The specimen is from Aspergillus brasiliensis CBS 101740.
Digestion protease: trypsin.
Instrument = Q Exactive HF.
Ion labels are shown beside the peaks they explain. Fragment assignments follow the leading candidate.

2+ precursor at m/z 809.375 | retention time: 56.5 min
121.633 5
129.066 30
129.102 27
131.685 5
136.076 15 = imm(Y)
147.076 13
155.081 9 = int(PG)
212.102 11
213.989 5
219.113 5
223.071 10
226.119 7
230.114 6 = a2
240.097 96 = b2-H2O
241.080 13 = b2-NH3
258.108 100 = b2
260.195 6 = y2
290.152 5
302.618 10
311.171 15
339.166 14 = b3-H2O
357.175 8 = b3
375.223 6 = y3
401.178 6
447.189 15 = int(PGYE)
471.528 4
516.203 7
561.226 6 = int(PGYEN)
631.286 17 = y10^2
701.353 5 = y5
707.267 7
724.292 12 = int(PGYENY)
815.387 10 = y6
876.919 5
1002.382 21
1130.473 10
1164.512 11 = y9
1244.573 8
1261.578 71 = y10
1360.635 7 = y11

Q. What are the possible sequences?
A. EQVPGYENYYDKL 0.99

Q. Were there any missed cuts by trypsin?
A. 1 in total, after K12.

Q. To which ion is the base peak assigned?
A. The m/z 258.108 peak is b2, meaning the first 2 residues (EQ), charge 1+.

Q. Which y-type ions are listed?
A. y2, y3, y5, y6, y9, y10 and y11.

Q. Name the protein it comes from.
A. Elongation factor 2 (ASPBRDRAFT_400991, A0A1L9UWY7), residues 820 to 832.